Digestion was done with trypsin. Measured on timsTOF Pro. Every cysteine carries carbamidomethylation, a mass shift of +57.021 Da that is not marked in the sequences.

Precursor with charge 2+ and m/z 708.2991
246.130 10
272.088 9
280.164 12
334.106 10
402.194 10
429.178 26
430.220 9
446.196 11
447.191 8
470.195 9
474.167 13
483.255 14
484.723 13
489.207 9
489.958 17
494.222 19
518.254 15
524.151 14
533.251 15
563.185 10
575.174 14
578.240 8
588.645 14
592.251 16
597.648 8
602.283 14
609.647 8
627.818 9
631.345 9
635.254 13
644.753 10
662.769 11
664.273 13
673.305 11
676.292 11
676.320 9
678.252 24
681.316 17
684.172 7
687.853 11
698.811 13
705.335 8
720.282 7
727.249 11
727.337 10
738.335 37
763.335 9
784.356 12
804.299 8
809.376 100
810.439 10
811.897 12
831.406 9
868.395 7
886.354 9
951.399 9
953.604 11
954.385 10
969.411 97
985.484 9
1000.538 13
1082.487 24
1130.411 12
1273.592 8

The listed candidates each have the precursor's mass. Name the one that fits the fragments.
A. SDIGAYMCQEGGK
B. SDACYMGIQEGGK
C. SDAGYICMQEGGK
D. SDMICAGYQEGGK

D, sequence SDMICAGYQEGGK. b and y ion matches: 1 for A, 2 for B, 1 for C and 9 for D.

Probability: 0.99
Marked peaks:
518.254: y5
681.316: y6
738.335: y7
809.376: y8
969.411: y9
1082.487: y10
334.106: b3
447.191: b4
678.252: b6
951.399: y9-H2O
429.178: b4-H2O